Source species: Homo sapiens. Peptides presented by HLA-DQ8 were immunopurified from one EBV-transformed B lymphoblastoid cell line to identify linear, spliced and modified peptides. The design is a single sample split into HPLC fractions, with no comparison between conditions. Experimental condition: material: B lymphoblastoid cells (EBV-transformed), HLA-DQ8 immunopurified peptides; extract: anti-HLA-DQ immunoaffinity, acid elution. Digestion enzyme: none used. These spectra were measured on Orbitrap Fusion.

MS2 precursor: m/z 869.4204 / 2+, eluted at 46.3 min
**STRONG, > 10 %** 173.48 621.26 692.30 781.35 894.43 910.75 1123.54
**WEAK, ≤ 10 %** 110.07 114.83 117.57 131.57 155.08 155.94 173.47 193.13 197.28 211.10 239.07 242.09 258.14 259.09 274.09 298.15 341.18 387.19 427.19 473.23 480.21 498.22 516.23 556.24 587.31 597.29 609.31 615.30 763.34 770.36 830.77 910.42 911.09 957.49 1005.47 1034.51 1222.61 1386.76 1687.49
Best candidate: TGVEEVTQIPQEEHAA
Confidence in the match: confident, 99%
Competing matches: -
Calculated mass: 1736.8217 Da
Precursor mass error: +2.6 ppm
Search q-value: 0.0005
Protein match: Disintegrin and metalloproteinase domain-containing protein 10 (ADAM10, O14672)
Measured neutral mass: 1736.826 Da
Stretches of unproven order: T1-V3, T7-Q8, P10-Q11, H14-A16
Peak labels:
298.15,y3
427.19,y4
556.24,y5
781.35,y7
894.43,y8
1123.54,y10
1222.61,y11
258.14,b3
387.19,b4
516.23,b5
615.30,b6
957.49,b9
763.34,y7-H2O
1005.47,y9-NH3
498.22,b5-H2O
597.29,b6-H2O
587.31,a6
259.09,int. EE
621.26,int. PQEEH
692.30,int. PQEEHA
110.07,immonium H